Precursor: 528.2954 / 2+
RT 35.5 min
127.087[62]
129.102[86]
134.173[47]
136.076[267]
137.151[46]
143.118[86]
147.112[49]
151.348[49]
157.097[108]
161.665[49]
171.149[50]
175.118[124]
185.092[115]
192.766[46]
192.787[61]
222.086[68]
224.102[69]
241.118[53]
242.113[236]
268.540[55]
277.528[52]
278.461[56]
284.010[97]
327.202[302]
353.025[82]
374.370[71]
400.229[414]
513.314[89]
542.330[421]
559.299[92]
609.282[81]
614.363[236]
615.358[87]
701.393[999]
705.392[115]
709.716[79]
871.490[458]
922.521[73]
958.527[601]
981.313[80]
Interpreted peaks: 701.393 is y6; 958.527 is y9; 871.490 is y8; 400.229 is y3; 614.363 is y5; 242.113 is b3; 175.118 is y1; 185.092 is b2; 157.097 is a2; 513.314 is y4; 224.102 is b3-H2O
Rank 1: PSGLSTLPQR
Confidence in the match: 0.99
Other possibilities: nothing close
Chemical formula: C45H78N14O15
Mass error: -0.8 ppm
Intensity explained: 56%
Backbone bonds with an ion: 8 of 9
Protein: Aurora kinase B (AURKB, Q96GD4)
Residues: 18-27
Protein's organism: Homo sapiens
Neutral mass: 1054.576 Da
Residues the ladder does not order: P8-Q9

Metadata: The sample is from Homo sapiens. Fragmentation = HCD.